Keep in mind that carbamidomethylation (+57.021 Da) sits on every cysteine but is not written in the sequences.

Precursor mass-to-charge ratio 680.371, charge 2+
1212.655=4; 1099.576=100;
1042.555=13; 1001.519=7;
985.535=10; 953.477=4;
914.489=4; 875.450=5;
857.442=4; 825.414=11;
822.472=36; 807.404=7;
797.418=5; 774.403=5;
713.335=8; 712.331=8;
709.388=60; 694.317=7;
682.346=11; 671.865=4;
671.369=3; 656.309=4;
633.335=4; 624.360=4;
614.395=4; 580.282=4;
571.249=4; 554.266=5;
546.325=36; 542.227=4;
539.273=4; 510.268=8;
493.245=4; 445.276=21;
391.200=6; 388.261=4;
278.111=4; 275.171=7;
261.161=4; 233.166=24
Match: FIGGYLYTGIQK
Certainty: medium, 65%
Alternative assignments: FLGGYLYTGIQK [very low, 30%]
Leucine and isoleucine cannot be told apart here.
Fragment annotation under the best match:
mz,ion
275.17,y2
445.28,y4
546.33,y5
709.39,y6
822.47,y7
985.54,y8
1042.56,y9
1099.58,y10
1212.66,y11
261.16,b2
633.34,b6-H2O
233.17,a2
671.37,parent-H2O^2
278.11,GGY internal
391.20,IGGY internal
671.87,parent-H2O^2 isotope

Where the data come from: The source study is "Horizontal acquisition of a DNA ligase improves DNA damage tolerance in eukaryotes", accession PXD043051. Sampled organism(s): Adineta vaga. Conditions of this sample: material: whole animal soluble protein extract. Proteolysis: trypsin. These spectra were measured on timsTOF Pro.